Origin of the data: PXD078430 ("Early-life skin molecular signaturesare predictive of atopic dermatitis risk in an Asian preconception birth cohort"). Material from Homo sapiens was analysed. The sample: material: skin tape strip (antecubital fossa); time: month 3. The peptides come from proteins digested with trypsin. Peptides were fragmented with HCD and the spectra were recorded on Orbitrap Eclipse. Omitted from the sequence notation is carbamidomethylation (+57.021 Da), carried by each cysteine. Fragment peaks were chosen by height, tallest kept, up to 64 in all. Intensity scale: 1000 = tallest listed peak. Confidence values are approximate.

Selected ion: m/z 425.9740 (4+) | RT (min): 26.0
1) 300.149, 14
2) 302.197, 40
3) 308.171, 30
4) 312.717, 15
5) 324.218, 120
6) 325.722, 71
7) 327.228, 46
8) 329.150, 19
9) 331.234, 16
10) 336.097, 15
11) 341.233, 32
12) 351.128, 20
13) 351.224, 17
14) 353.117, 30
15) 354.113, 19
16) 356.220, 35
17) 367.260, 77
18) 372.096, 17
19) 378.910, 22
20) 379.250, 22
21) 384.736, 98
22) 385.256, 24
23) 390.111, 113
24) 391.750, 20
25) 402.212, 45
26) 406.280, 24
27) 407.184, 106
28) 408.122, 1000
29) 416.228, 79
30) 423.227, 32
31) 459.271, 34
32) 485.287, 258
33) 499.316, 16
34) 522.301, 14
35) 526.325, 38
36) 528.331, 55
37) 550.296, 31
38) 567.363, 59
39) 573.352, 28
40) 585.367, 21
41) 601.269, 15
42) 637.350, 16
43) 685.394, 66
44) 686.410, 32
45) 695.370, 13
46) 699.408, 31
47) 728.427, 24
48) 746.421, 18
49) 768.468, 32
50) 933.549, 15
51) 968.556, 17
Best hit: not identified